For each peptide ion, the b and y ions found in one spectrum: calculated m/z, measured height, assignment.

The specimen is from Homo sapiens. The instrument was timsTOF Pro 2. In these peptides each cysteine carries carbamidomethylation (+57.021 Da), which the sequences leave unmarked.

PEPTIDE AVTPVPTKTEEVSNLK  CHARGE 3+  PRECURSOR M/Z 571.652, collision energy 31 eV
272.160 302 b3+
461.272 201 y4+
524.288 22 y9++
560.340 326 y5+
574.812 326 y10++
577.309 254 b11++
623.338 999 y11++
666.382 210 b7+
672.872 463 y12++
689.383 218 y6+
721.398 624 y13++
771.922 509 y14++
818.425 293 y7+
919.473 203 y8+
1148.616 179 y10+
1245.668 90 y11+

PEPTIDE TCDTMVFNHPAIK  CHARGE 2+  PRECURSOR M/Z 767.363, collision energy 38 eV
377.113 701 b3+
428.287 999 y4+
478.160 595 b4+
679.389 701 y6+
708.269 829 b6+
826.457 864 y7+
925.525 758 y8+
1106.439 369 b9+
1272.641 425 y11+

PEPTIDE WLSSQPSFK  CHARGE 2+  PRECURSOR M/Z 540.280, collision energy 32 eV
294.181 433 y2+
300.171 278 b2+
478.266 999 y4+
606.325 267 y5+
693.357 415 y6+
780.389 350 y7+
893.473 376 y8+
933.446 357 b8+